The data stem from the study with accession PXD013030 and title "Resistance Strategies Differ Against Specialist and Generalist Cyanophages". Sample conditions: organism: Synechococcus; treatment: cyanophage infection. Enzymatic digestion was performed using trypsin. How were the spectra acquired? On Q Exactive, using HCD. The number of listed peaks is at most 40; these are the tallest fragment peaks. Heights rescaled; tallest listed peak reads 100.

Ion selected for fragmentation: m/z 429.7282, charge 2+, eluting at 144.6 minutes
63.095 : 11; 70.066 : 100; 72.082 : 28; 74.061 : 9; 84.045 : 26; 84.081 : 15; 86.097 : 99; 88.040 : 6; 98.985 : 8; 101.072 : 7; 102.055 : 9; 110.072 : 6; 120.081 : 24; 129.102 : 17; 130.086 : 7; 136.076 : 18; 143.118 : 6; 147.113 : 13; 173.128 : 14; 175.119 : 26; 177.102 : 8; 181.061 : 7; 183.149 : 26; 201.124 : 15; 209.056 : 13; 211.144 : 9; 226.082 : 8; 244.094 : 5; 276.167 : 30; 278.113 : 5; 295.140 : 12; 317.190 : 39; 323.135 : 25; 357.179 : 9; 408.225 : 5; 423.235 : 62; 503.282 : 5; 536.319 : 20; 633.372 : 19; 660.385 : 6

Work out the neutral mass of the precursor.
(m/z − 1.00728) × 2 = 857.442 Da.

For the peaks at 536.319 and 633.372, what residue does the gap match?
The gap is 97.053, which matches proline (P), residue mass 97.053.

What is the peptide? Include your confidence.
[Gln->pyro-Glu]-QNPLFTR (confident)

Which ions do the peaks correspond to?
70.066 [immonium P]; 86.097 [immonium L/I]; 423.235 [y3]; 317.190 [y5++]; 276.167 [y2]; 175.119 [y1]; 84.045 [a1]; 183.149 [int(PL-CO)]; 323.135 [b3]; 120.081 [immonium F]; 536.319 [y4]; 633.372 [y5]; 209.056 [b2-NH3]; 295.140 [a3]; 211.144 [int(PL)]; 74.061 [immonium T]; 226.082 [b2]; 101.072 [immonium Q]

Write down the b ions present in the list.
b2 and b3.

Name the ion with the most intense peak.
The ion observed at m/z 70.066 is immonium P. It represents the immonium ion of proline.

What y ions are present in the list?
y1, y2, y3, y4 and y5.

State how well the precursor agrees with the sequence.
The m/z should be 429.7271 in theory, so the error is +2.7 ppm.